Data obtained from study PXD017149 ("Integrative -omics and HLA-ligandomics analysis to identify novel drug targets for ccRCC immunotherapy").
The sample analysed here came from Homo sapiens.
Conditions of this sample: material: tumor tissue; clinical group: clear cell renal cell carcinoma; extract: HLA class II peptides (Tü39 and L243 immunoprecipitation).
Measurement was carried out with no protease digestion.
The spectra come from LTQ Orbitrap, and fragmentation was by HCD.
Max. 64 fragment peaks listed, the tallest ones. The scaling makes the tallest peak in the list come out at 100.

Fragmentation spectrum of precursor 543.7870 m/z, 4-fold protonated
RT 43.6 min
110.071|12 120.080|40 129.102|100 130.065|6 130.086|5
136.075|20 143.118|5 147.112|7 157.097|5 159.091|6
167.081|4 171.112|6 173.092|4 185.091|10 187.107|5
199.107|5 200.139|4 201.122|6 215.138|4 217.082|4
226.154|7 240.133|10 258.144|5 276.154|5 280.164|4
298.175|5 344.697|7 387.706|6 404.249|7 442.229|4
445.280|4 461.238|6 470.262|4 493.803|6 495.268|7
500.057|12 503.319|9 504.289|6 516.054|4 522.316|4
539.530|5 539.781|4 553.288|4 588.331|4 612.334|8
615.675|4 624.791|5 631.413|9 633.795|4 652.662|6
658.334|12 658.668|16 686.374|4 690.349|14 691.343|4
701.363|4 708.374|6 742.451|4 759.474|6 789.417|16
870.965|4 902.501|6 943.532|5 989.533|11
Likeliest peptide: AKMREWFSETFQKVKEK, probability 99%
Mods: none
Molecular formula: C99H154N26O27S
Calculated monoisotopic mass: 2171.1197 Da
Cleavages seen: 9 of 16
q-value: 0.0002
Protein: Apolipoprotein C-I (APOC1, P02654)
Organism: Homo sapiens
Stretches of unproven order: A1-K2, M3-F7, S8-T10
Peaks accounted for: 120.080: immonium F; 129.102: y1-H2O; 130.086: y1-NH3; 147.112: y1; 159.091: immonium W; 200.139: b2; 258.144: y2-H2O; 276.154: y2; 404.249: y3; 503.319: y4; 539.530: precursor-NH3 4+; 539.781: precursor-NH3 4+ M+1; 612.334: y10 2+; 624.791: b10-H2O 2+; 631.413: y5; 633.795: b10 2+; 658.334: y15 3+; 658.668: y15 3+ M+1; 742.451: y6-NH3; 759.474: y6